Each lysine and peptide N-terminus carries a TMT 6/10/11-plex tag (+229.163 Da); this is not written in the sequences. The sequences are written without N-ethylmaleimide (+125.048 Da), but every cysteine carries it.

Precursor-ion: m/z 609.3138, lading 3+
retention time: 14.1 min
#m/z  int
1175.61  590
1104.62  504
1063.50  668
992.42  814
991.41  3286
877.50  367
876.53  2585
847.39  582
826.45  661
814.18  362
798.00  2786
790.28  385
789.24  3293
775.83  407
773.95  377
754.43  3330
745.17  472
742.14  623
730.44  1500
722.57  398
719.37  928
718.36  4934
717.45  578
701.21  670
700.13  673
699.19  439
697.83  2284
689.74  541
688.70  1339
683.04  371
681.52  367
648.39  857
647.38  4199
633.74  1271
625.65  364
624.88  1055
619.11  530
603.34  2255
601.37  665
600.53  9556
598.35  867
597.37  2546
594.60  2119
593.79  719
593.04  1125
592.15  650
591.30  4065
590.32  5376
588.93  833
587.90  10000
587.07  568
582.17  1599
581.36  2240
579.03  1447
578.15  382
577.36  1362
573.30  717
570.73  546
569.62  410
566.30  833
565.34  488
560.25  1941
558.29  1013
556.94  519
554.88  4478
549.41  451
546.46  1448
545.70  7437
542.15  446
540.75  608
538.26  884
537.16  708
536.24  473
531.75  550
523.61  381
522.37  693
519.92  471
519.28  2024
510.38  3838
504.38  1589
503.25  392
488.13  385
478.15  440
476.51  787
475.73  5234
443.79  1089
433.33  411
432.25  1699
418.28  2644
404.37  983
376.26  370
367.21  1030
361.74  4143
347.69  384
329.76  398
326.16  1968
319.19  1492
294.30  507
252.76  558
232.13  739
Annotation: y2 at 232.13, y3 at 319.19, y4 at 432.25, y5 at 560.25, y6 at 647.38, y7 at 718.36, y8 at 789.24, y9 at 876.53, y10 at 991.41, y11 at 1104.62, y12 at 1175.61, y14^2+ at 730.44, b1 at 367.21, b2 at 504.38, b3^2+ at 326.16, b4^2+ at 361.74, b5^2+ at 418.28, b6^2+ at 475.73, b7^2+ at 519.28, b8^2+ at 554.88, b9^2+ at 590.32, b10^2+ at 633.74, b11^2+ at 697.83, b12^2+ at 754.43, b13^2+ at 798.00, b14^2+ at 826.45, b7-H2O^2+ at 510.38, b8-H2O^2+ at 545.70, b9-H2O^2+ at 581.36, b10-H2O^2+ at 624.88, parent-H2O^3+ at 603.34, y4 iso1 at 433.33, y6 iso1 at 648.39, y7 iso1 at 719.37, y8 iso1 at 790.28, y9 iso1 at 877.50, y10 iso1 at 992.42
What it could be:
* HHM[Oxidation]ALDSAASQLSGR [high]
PTMs: oxidation on M3; Calculated mass: 1824.9104 Da; Backbone bonds with an ion: 14 of 14; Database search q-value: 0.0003; Organism: Mus musculus; Neutral mass: 1824.920 Da; Order not shown by the fragments: none

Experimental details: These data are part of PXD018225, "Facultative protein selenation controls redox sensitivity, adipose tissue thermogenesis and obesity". The sample analysed here came from Mus musculus. Digestion enzyme: trypsin. Data were collected with CID fragmentation on LTQ Orbitrap Velos. Low-resolution MS/MS; allow 0.5 m/z on fragment masses.